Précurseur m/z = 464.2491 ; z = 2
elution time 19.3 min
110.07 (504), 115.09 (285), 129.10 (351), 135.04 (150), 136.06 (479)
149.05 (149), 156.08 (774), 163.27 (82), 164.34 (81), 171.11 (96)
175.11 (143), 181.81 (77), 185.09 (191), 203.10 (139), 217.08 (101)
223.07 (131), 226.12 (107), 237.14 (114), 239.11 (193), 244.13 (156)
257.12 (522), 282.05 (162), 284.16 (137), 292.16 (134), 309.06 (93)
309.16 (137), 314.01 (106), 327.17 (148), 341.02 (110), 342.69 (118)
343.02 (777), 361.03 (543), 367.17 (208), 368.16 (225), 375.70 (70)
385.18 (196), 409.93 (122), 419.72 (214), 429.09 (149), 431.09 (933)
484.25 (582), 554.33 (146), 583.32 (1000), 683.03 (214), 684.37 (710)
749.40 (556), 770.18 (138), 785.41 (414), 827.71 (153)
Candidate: AATTVVQTH (very high)
Modified residues: none
Calculated monoisotopic mass: 926.4821 Da
Intensity explained: 52%
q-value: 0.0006
Protein: Histone deacetylase complex subunit SAP130 (SAP130, Q9H0E3)
Taxon: Homo sapiens
Explained peaks: imm H = 110.07, a2 = 115.09, y1 = 156.08, internal TT-CO = 175.11, internal TT-H2O = 185.09, internal TT = 203.10, b3-H2O = 226.12, y2-H2O = 239.11, b3 = 244.13, y2 = 257.12, y5^2 = 292.16, b4-H2O = 327.17, y6^2 = 342.69, y3-H2O = 367.17, y3-NH3 = 368.16, y3 = 385.18, y8-H2O^2 = 419.72, y4 = 484.25, y5 = 583.32, y6 = 684.37, y7 = 785.41

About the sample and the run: Sample: Homo sapiens. The sample: material: primary tumor tissue (large intestine); clinical group: colorectal adenocarcinoma; extract: HLA class I peptides (W6/32 immunoprecipitation). The spectra come from peptides that were not subjected to protease digestion. Measured on Orbitrap Ascend.